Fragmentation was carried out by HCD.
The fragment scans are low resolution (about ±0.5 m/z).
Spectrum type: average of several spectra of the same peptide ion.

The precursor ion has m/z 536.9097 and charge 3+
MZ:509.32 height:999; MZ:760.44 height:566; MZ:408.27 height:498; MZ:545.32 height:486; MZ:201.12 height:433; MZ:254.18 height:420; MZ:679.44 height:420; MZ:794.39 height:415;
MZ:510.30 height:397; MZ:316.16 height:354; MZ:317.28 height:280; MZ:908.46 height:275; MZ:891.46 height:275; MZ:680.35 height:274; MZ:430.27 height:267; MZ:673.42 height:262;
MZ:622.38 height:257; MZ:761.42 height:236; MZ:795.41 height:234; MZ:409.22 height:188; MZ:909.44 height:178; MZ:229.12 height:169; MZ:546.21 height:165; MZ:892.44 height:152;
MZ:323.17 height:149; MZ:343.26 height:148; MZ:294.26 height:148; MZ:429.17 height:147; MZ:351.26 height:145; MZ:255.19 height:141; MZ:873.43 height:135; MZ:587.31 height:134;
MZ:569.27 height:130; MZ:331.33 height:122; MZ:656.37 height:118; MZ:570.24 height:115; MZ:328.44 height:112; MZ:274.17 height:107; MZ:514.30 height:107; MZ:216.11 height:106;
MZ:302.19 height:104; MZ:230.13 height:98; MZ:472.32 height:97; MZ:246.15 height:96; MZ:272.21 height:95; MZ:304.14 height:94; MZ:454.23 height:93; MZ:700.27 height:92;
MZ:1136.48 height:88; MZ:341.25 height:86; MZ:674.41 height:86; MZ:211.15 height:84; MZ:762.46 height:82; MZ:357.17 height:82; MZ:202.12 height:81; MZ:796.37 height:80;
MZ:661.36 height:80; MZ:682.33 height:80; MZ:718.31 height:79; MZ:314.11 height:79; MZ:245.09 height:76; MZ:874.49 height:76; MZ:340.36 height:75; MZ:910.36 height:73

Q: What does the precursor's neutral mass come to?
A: The value is 1607.707 Da, the product of (m/z − 1.00728) and 3.

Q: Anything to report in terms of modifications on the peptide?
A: No, none.

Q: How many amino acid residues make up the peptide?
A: It contains 14 residues.

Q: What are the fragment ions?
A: 246.15: y2 +AR, 430.27: y4 +LA, 545.32: y5 +D, 673.42: y6 +Q, 760.44: y7 +S, 891.46: y8 +M, 229.12: b2 +EV, 718.31: b6, 656.37: y6-NH3, 873.43: y8-H2O, 211.15: b2-H2O, 514.30: b5-H2O, 700.27: b6-H2O, 201.12: a2, 546.21: y5 13C, 674.41: y6 13C, 761.42: y7 13C, 874.49: y8-H2O 13C, 892.44: y8 13C

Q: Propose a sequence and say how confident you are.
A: EVGMDWMSQDLAAR
Probability: 0.99

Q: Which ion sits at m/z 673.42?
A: m/z 673.42, ion y6, the last 6 residues (QDLAAR), charge 1+.